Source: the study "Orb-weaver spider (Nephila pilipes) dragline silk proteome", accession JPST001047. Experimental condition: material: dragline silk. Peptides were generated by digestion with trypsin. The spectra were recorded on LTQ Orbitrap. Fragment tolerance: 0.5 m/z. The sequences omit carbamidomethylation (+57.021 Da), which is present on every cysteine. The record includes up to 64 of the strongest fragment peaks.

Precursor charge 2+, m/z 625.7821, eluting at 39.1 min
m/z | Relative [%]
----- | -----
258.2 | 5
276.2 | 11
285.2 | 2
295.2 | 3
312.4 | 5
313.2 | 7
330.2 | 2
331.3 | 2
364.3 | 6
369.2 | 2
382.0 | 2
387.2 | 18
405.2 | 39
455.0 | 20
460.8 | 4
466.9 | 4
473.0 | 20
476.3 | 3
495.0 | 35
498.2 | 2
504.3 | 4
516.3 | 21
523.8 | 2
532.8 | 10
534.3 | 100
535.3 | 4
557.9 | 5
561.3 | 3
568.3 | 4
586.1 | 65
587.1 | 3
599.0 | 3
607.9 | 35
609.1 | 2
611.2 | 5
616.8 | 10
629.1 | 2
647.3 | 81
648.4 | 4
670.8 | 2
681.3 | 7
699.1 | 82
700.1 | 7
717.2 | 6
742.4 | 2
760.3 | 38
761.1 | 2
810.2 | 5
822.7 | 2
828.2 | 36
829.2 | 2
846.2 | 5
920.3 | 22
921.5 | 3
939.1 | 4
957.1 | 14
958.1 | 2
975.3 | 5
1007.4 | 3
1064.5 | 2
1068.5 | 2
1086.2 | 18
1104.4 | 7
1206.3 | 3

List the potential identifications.
EGGSCLLEEEK (0.99)

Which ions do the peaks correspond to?
y4 = 534.3 | y5 = 647.3 | y3 = 405.2 | y6 = 760.3 | y7 = 920.3 | y4-H2O = 516.3 | b5-H2O = 473.0 | y3-H2O = 387.2 | y2 = 276.2 | precursor-H2O 2+ = 616.8 | y9 2+ = 532.8 | b10 = 1104.4 | b4-H2O = 313.2 | b7 = 717.2 | y2-H2O = 258.2 | b8 = 846.2 | b9 = 975.3 | y5 M+1 = 648.4 | y7 2+ = 460.8 | y8 2+ = 504.3 | y4 M+1 = 535.3 | y10 2+ = 561.3 | y8 = 1007.4 | y7 M+1 = 921.5 | y9 = 1064.5 | y6 M+1 = 761.1 | y6-H2O = 742.4

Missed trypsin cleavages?
No site was missed.

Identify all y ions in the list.
y2, y3, y4, y5, y6, y7, y8, y9 and y10.

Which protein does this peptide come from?
Uncharacterized protein (NCL1_48740, A0A8X6TC39), residues 91 to 101.

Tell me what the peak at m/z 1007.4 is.
The identity of the m/z 1007.4 peak is y8: the last 8 residues (SCLLEEEK), charge 1+.